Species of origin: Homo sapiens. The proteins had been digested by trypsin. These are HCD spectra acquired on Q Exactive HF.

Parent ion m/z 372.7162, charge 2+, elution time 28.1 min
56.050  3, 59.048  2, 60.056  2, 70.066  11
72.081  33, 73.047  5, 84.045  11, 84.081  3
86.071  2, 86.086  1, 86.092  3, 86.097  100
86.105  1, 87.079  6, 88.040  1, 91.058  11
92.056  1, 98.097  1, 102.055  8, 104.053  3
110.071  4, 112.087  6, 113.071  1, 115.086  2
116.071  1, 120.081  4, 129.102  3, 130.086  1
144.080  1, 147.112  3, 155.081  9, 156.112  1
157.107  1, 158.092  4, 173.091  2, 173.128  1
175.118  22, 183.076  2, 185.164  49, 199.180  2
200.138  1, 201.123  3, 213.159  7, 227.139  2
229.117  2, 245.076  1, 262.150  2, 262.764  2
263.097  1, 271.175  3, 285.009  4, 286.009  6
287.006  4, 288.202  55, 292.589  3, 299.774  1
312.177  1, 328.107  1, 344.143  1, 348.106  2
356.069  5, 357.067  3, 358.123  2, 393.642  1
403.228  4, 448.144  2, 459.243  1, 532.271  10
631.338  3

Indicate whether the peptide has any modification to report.
Negative.

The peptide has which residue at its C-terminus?
K, that is, lysine.

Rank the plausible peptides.
1. IVEAANK (confidence 0.90)

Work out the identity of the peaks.
86.097 = imm. L/I, 185.164 = a2, 72.081 = imm. V, 84.045 = imm. E-H2O, 532.271 = y5, 102.055 = imm. E, 213.159 = b2, 403.228 = y4, 129.102 = y1-H2O, 147.112 = y1, 84.081 = imm. K-NH3, 631.338 = y6, 201.123 = internal VE-CO, 229.117 = internal VE, 130.086 = y1-NH3

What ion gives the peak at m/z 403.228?
m/z 403.228 is due to y4, that is, the last 4 residues (AANK), charge 1+.

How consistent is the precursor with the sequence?
Taking 372.7162 as the calculated m/z, the error equals +0.1 ppm.